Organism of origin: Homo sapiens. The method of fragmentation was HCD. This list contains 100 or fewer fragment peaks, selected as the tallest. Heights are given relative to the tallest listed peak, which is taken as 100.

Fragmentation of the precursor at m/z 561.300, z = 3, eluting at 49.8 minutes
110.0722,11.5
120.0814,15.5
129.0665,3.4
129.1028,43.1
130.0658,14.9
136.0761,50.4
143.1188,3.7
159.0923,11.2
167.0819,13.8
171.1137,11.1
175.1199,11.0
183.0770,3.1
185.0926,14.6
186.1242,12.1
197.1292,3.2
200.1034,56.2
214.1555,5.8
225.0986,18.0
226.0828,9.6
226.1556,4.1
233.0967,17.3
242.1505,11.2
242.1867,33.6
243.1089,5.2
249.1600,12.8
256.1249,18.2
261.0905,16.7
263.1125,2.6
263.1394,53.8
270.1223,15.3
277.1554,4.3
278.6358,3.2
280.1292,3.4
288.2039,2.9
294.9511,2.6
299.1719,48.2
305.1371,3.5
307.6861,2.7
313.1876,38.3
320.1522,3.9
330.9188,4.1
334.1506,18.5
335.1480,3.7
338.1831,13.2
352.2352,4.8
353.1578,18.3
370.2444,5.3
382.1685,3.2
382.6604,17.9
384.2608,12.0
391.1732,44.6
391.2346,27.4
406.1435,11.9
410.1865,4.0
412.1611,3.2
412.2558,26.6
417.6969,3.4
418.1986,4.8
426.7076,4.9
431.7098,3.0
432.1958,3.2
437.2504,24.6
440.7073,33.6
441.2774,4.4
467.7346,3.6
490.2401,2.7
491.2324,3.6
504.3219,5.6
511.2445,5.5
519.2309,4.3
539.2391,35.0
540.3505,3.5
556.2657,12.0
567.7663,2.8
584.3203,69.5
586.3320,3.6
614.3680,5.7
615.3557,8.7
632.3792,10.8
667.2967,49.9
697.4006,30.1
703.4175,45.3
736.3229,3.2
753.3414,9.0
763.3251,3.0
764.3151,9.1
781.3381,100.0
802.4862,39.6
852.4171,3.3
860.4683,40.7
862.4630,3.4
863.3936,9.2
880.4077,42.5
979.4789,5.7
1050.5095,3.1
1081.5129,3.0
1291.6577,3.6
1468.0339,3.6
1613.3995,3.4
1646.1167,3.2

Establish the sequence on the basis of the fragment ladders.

Precursor at m/z 561.300 and 3+, hence neutral mass 1680.878 Da.

y series, read from the C-terminus, starting from water plus a proton (19.018):
y2 263.1394: +244.1216 = a gap consistent with F + P, or L/I + M
y3 391.2346: +128.0952 = K
y4 504.3219: +113.0873 = L/I
y5 632.3792: +128.0573 = Q
y6 703.4175: +71.0383 = A
y7 802.4862: +99.0687 = V
Step from the final y ion to the whole peptide (MH+): 879.40 = a stretch of undetermined residues

In the b series, reading runs from the N-terminus and begins at a proton (1.007):
b2 225.0986: +224.0913 = a gap consistent with H + S
b3 353.1578: +128.0592 = Q
b4 539.2391: +186.0813 = W
b5 667.2967: +128.0576 = Q
b6 781.3381: +114.0414 = N
b7 880.4077: +99.0696 = V
b8 979.4789: +99.0712 = V
b9 1050.5095: +71.0306 = A
b11 1291.6577: +241.1482 = a gap consistent with L/I + Q
Delta mass, final b ion to full peptide (MH+ minus water): 372.22 = a stretch of undetermined residues

What the steps support is {224.0913}QWQNVVAQLK{244.1216}; they leave the rest open. L stands for leucine or isoleucine, which have the same mass.

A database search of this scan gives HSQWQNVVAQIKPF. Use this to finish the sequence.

224.0913: HS, 224.091 by calculation
244.1216: PF, 244.121 by calculation
Whole peptide: calculated 1680.874 Da, measured 1680.878.

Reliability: confident, 99%
Peak assignments: 263.14 = y2, 391.23 = y3, 504.32 = y4, 632.38 = y5, 703.42 = y6, 802.49 = y7, 225.10 = b2, 353.16 = b3, 539.24 = b4, 270.12 = b4^2, 667.30 = b5, 334.15 = b5^2, 781.34 = b6, 391.17 = b6^2, 880.41 = b7, 440.71 = b7^2, 979.48 = b8, 490.24 = b8^2, 1050.51 = b9, 1291.66 = b11, 615.36 = y5-17, 335.15 = b3-18, 763.33 = b6-18, 764.32 = b6-17, 382.17 = b6-18^2, 382.66 = b6-17^2, 432.20 = b7-17^2, 511.24 = a4, 753.34 = a6, 852.42 = a7, 143.12 = internal VA-28, 171.11 = internal VA, 200.10 = internal AQ, 214.16 = internal QI-28, 226.16 = internal KP, 242.15 = internal QI, 242.19 = internal IK, 243.11 = internal QN, 299.17 = internal VAQ, 313.19 = internal NVV, 370.24 = internal QIK, 412.26 = internal VAQI, 110.07 = H immonium, 120.08 = F immonium, 159.09 = W immonium